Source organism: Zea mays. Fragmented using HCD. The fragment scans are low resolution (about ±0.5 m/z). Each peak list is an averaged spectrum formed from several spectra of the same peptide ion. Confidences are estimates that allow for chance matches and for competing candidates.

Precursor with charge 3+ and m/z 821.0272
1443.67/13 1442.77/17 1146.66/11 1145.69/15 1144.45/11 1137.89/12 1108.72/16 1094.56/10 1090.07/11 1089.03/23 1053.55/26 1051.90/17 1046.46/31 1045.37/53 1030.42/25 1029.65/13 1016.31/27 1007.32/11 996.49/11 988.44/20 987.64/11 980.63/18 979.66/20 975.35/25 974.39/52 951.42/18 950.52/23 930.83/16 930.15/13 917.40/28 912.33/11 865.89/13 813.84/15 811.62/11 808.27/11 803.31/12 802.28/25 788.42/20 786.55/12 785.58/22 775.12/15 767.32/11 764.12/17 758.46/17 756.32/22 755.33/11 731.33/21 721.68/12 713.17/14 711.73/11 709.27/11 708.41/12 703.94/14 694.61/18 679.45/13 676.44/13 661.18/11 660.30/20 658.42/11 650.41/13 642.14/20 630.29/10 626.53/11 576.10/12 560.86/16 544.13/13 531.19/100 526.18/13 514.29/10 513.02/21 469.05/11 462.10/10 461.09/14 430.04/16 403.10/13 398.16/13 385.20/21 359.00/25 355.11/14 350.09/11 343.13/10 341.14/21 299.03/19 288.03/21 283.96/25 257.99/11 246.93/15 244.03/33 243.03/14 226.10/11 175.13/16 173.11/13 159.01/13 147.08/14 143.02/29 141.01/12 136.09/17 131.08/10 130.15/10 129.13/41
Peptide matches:
- ADGDAMDVDKPSN(+0.98)VAGGEAEPGTEK (confident)
Calculated mass: 2460.0598 Da
Intensity explained: 32%
Order taken from the database: A1-D2, M6-S12, G17-E18, P21-E24
Ions assigned: 147.08: y1 | 531.19: y5 | 660.30: y6 | 731.33: y7 | 917.40: y9 | 974.39: y10 | 1045.37: y11 | 1144.45: y12 | 630.29: y13^2 | 1016.31: y20^2 | 1051.90: y21^2 | 1137.89: y23^2 | 244.03: b3 | 359.00: b4 | 430.04: b5 | 865.89: b18^2 | 129.13: y1-18 | 159.01: a2 | 661.18: y6 isotope | 975.35: y10 isotope | 1046.46: y11 isotope